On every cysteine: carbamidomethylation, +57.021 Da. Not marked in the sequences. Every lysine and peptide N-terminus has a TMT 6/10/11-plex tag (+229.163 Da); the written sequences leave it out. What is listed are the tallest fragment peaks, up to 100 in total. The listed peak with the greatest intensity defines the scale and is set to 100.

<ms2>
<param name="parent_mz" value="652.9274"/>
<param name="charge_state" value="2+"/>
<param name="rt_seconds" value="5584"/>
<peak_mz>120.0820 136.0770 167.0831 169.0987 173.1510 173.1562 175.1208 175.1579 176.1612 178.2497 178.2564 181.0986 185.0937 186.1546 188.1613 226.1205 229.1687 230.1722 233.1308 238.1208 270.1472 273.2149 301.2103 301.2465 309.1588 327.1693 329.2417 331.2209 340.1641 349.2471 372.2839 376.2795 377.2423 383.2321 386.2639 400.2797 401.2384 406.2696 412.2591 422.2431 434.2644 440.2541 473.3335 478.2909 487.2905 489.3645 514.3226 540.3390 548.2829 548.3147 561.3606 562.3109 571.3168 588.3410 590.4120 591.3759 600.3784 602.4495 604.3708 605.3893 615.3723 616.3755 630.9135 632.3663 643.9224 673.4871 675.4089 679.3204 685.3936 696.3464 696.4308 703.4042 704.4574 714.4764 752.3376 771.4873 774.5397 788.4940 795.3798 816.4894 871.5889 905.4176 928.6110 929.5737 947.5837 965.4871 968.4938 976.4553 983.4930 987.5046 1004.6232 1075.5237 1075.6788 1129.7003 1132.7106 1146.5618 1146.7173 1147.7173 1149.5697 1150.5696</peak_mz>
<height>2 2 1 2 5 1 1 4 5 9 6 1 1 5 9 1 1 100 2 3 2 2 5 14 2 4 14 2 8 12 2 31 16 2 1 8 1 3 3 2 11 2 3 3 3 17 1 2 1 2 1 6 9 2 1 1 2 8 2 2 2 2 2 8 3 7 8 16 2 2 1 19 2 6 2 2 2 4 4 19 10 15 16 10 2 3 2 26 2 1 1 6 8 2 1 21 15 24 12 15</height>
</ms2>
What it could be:
1) FGPTAIIK, probability 0.99
Chemical formula: C57[13C]8H107N11[15N]2O14 | Theoretical neutral mass: 1303.8270 Da | Share of listed intensity explained: 46% | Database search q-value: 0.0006 | Organism: Desulfitobacterium hafniense | Order not fixed by the main ion series: none
Fragment matches: y1 (376.28), y2 (489.36), y3 (602.45), y4 (673.49), y5 (774.54), y6 (871.59), y7 (928.61), b1 (377.24), b2 (434.26), b4 (632.37), b5 (703.40), b6 (816.49), b7 (929.57), b5-H2O (685.39), a1 (349.25), a2 (406.27), a4 (604.37), a5 (675.41), a6 (788.49), parent-H2O++ (643.92), int PTA (270.15), int GPTA (327.17), int PTAI (383.23), imm(F) (120.08), intact tag (230.17)

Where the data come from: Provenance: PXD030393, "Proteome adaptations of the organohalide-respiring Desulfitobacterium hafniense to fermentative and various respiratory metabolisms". The material is from Desulfitobacterium hafniense DCB-2. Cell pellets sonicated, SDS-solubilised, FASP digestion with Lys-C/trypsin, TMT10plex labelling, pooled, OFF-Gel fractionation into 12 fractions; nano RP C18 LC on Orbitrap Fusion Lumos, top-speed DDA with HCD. Sample conditions: strain: DCB-2; material: cells; extract: OFF-Gel peptide fraction; fraction: 12. Cleavage enzyme: trypsin. Spectra from Orbitrap Fusion Lumos, fragmentation method HCD.